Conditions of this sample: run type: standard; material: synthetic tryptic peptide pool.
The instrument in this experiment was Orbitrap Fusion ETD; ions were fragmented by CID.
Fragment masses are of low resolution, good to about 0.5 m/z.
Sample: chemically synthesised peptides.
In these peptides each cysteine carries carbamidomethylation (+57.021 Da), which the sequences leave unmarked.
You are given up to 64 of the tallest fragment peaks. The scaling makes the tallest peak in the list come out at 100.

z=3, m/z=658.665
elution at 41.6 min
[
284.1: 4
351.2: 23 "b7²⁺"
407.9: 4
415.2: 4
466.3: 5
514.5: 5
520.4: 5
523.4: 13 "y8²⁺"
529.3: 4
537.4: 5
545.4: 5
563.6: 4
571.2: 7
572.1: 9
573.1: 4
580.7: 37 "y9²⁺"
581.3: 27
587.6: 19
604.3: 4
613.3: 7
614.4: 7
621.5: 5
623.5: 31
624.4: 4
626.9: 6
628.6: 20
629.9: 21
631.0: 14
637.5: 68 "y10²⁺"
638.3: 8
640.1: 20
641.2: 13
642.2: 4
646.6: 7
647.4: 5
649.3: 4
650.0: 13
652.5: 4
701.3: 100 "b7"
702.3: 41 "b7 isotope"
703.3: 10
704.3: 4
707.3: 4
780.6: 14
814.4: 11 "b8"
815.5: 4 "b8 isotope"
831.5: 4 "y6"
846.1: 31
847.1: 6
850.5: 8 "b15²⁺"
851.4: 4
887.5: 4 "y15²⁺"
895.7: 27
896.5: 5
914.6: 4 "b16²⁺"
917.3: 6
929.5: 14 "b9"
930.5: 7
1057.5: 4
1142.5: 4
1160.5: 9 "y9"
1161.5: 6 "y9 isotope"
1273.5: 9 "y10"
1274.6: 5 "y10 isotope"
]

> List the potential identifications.
AENTGVELDDVWELQKK
P(correct): 99%

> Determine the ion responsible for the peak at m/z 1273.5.
You are looking at y10 at m/z 1273.5, which corresponds to the last 10 residues (LDDVWELQKK), charge 1+.

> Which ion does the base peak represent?
Assignment for m/z 701.3: b7, i.e. the first 7 residues (AENTGVE), charge 1+.

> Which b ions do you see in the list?
b7, b8, b9, b15 and b16.